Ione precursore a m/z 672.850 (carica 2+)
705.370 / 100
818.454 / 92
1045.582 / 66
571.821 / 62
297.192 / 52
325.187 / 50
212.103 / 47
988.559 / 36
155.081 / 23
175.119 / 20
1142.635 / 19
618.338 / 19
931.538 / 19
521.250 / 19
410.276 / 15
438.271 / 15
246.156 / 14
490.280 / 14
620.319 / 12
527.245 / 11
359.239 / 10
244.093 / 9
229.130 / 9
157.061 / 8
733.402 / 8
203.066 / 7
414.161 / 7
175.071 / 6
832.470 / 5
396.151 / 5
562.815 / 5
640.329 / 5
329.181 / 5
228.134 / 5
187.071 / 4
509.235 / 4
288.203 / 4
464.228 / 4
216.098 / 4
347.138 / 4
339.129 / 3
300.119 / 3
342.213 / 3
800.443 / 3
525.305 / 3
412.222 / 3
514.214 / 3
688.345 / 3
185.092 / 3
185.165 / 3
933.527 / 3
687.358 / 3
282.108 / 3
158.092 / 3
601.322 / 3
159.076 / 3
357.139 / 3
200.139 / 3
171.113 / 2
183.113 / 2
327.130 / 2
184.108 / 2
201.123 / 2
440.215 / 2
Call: SDPGGLLSQMLAR - 0.99
Mods: none; Chemical formula: C56H97N17O19S; Intensity explained: 81%; Bond coverage: 11 of 12; Protein match: Universal stress protein family protein (SPO3527, Q5LMN6); Precursor neutral mass: 1343.685 Da
Peak labels:
- 155.081: internal PG
- 158.092: y1-NH3
- 171.113: internal GL
- 175.071: a2
- 175.119: y1
- 183.113: internal LS-H2O
- 201.123: internal LS
- 203.066: b2
- 212.103: internal PGG
- 216.098: internal SQ
- 228.134: internal GGL
- 229.130: y2-NH3
- 246.156: y2
- 282.108: b3-H2O
- 300.119: b3
- 325.187: internal PGGL
- 327.130: internal DPGG
- 329.181: internal LSQ
- 339.129: b4-H2O
- 342.213: y3-NH3
- 347.138: internal SQM
- 357.139: b4
- 359.239: y3
- 396.151: b5-H2O
- 414.161: b5
- 438.271: internal PGGLL
- 490.280: y4
- 509.235: b6-H2O
- 525.305: internal PGGLLS
- 527.245: b6
- 562.815: y11-H2O++
- 571.821: y11++
- 618.338: y5
- 640.329: b7
- 687.358: y6-H2O
- 688.345: y6-NH3
- 705.370: y6
- 800.443: y7-H2O
- 818.454: y7
- 931.538: y8
- 988.559: y9
- 1045.582: y10
- 1142.635: y11
Likely co-fragmented peptide: DAGISPSDVDEVVLVGGMTR (3+), giving b2 187.071, b3 244.093, y4 464.228, y5 521.250, y6 620.319, y7 733.402, y8 832.470

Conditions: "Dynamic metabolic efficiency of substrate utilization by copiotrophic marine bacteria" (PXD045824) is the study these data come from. The study's record names Alteromonas macleodii and Ruegeria pomeroyi DSS-3. Recorded for this sample: strain: DSS-3; material: cells; medium: glucose + acetate. Enzyme used for proteolysis: trypsin. Spectrometer: Orbitrap Fusion.